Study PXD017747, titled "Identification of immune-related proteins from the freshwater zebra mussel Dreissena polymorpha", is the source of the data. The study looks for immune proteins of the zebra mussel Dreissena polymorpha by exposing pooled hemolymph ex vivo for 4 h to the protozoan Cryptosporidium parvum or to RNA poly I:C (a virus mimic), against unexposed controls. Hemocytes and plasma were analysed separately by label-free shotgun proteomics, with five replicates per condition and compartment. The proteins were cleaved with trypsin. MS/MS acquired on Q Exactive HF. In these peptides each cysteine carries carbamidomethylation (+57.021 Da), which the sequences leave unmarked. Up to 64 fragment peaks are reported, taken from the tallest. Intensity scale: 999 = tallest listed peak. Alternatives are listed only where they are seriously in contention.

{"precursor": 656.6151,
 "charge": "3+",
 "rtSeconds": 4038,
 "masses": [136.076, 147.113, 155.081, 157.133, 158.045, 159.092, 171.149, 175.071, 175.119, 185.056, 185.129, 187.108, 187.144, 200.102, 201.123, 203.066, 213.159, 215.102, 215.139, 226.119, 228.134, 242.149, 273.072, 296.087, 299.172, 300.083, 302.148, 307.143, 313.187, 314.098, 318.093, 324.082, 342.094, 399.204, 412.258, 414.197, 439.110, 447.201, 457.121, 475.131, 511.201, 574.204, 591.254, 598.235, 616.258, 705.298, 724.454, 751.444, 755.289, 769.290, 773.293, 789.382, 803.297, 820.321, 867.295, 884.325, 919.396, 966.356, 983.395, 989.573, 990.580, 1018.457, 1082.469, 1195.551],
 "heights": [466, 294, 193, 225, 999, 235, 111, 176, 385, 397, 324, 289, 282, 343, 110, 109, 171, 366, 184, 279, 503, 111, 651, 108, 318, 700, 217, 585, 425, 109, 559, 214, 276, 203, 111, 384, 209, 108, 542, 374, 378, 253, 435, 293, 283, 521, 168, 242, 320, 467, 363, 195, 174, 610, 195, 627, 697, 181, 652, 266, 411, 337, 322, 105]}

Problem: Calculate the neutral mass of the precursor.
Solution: From (m/z − 1.00728) × 3 we get 1966.823 Da.

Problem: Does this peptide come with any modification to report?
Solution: Yes, namely acetylation on the N-terminus and oxidation on M16.

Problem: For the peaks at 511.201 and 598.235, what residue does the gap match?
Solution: That is a gap of 87.034, so it matches serine (S) (residue mass 87.032).

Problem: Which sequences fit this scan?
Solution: [Acetyl]-DDSDVQALVVDNGSGM[Oxidation]CK
P(correct): 0.99

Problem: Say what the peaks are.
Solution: 147.113 = y1+ | 158.045 = b1+ | 273.072 = b2+ | 299.172 = internal-VQA | 300.083 = internal-DSD-H2O | 307.143 = y2+ | 313.187 = internal-QAL | 318.093 = internal-DSD | 342.094 = b3-H2O+ | 412.258 = internal-VQAL | 414.197 = internal-DVQA | 447.201 = y4-CH4SO+ | 457.121 = b4-H2O+ | 475.131 = b4+ | 511.201 = y4+ | 574.204 = b5+ | 591.254 = y6-CH4SO+ | 598.235 = y5+ | 705.298 = y7-CH4SO+ | 755.289 = b7-H2O+ | 769.290 = y7+ | 773.293 = b7+ | 820.321 = y8-CH4SO+ | 867.295 = y8-NH3+ | 884.325 = y8+ | 919.396 = y9-CH4SO+ | 966.356 = y9-NH3+ | 983.395 = y9+ | 1018.457 = y10-CH4SO+ | 1082.469 = y10+ | 1195.551 = y11+

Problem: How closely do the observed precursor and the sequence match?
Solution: The calculated m/z comes out at 656.6156, for an error of -0.7 ppm.

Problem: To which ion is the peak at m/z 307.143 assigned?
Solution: At m/z 307.143: y2+, corresponding to the last 2 residues (CK), charge 1+.

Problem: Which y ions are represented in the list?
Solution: y1, y2, y4, y5, y7, y8, y9, y10 and y11.

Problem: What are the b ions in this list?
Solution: b1, b2, b4, b5 and b7.